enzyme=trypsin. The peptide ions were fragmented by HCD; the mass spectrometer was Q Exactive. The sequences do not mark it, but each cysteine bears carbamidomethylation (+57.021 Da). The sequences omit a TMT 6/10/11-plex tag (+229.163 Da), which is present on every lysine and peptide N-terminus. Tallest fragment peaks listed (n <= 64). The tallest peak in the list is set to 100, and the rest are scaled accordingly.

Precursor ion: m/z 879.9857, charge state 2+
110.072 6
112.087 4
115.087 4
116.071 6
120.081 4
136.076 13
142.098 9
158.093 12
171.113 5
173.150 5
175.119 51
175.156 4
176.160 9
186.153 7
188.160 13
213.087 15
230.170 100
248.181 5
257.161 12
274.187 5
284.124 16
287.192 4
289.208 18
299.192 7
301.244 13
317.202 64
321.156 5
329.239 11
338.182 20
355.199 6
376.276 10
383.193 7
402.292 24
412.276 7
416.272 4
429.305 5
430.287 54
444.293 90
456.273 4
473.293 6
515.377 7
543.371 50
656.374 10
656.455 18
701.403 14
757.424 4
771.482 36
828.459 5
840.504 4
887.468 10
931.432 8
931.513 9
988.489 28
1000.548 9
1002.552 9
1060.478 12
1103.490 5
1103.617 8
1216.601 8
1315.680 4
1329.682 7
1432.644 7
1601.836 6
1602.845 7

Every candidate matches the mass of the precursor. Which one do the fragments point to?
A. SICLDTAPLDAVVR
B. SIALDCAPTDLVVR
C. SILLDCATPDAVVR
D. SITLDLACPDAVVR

Answer: C
Matched b and y ions by option: 8 for A, 5 for B, 17 for C and 9 for D.

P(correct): 99%
Peaks accounted for: 112.087 immonium R-NH3; 158.093 y1-NH3+; 171.113 int AV; 175.119 y1+; 213.087 int PD; 230.170 cleaved tag; 257.161 y2-NH3+; 274.187 y2+; 284.124 int PDA; 289.208 a1+; 317.202 b1+; 383.193 int PDAV; 402.292 a2+; 412.276 b2-H2O+; 430.287 b2+; 444.293 y4+; 515.377 a3+; 543.371 b3+; 656.374 y6+; 656.455 b4+; 757.424 y7+; 771.482 b5+; 828.459 y8+; 931.513 b6+; 988.489 y9+; 1002.552 b7+; 1216.601 y11+; 1315.680 b10+; 1329.682 y12+
Another precursor seems to contribute: VSGLDEGLMYEYR (2+, m/z 880.94): 338.182 y2+; 416.272 b2+; 473.293 b3+; 701.403 b5+; 887.468 b7+; 931.432 y7+; 1000.548 b8+; 1060.478 y8+; 1432.644 y12+